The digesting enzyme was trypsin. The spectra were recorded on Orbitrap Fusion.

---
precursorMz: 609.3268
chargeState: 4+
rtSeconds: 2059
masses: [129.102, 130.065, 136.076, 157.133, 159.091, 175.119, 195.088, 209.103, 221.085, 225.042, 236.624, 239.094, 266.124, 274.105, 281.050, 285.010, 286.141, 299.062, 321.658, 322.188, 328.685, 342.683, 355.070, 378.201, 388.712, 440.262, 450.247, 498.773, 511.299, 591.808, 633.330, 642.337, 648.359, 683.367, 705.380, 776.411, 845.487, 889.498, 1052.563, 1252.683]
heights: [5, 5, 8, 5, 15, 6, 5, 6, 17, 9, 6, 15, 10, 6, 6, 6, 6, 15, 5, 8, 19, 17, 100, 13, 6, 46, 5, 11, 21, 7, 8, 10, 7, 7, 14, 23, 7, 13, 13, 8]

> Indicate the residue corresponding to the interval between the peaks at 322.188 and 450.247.
The gap equals 128.059 and corresponds to glutamine (Q), which has a residue mass of 128.059.

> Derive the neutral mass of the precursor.
It is 2433.278 Da, since (m/z − 1.00728) × 4 gives that value.

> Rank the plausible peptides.
LAHQPHALGAWTVYLAGHAPPAR
Match probability: 99%

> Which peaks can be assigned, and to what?
136.076 imm. Y, 157.133 a2+, 159.091 imm. W, 175.119 y1+, 195.088 internal-GH, 209.103 internal-AH, 266.124 internal-HQ, 322.188 b3+, 342.683 b6++, 378.201 b7++, 388.712 y8++, 440.262 y4+, 450.247 b4+, 498.773 b10++, 511.299 y5+, 591.808 b11++, 633.330 b12-H2O++, 642.337 b12++, 648.359 y6+, 705.380 y7+, 776.411 y8+, 889.498 y9+, 1052.563 y10+, 1252.683 y12+

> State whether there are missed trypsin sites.
None present.

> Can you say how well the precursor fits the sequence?
Since the calculated m/z is 609.3277, the error works out to -1.5 ppm.